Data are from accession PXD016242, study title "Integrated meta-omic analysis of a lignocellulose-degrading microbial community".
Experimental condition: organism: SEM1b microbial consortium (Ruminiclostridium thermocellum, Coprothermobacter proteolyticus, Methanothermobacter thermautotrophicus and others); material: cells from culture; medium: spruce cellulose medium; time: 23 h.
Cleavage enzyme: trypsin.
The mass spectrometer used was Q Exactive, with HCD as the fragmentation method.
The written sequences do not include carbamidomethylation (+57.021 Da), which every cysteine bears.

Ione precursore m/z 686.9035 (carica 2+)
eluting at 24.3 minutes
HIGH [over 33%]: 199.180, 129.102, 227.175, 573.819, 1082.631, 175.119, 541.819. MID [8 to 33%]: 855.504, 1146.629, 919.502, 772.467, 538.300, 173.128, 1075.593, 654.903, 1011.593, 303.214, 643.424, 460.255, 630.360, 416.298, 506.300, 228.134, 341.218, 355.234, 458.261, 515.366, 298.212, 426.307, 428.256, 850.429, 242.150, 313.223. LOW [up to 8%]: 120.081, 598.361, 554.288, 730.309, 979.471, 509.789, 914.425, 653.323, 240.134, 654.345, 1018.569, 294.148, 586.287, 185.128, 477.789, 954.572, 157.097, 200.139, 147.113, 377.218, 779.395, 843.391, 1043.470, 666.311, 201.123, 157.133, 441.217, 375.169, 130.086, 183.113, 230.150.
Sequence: LLAGVM[Oxidation]EQVIKR, 0.99
Modified residues: oxidation on M6
Elemental formula: C60H109N17O17S
Calculated monoisotopic mass: 1371.7908 Da
Matched intensity: 83%
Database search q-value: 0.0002
Source protein: Glutamate dehydrogenase (Cthe_0374, A3DCD3)
Position in protein: 3-14
Neutral mass: 1371.792 Da
Marked peaks: 129.102 is internal GV-CO, 157.097 is internal GV, 157.133 is internal LA-CO, 175.119 is y1, 185.128 is internal LA, 199.180 is a2, 200.139 is internal QV-CO, 227.175 is b2, 228.134 is internal QV, 242.150 is internal LAG, 298.212 is b3, 303.214 is y2, 341.218 is internal QVI, 355.234 is b4, 375.169 is internal AGVM[Oxidation], 416.298 is y3, 428.256 is y7-CH4SO^2, 460.255 is y7^2, 477.789 is y8-CH4SO^2, 506.300 is y9-CH4SO^2, 509.789 is y8^2, 515.366 is y4, 538.300 is y9^2, 541.819 is y10-CH4SO^2, 573.819 is y10^2, 598.361 is y11-CH4SO^2, 630.360 is y11^2, 643.424 is y5, 654.903 is precursor-CH4SO^2, 772.467 is y6, 855.504 is y7-CH4SO, 919.502 is y7, 954.572 is y8-CH4SO, 1011.593 is y9-CH4SO, 1018.569 is y8, 1075.593 is y9, 1082.631 is y10-CH4SO, 1146.629 is y10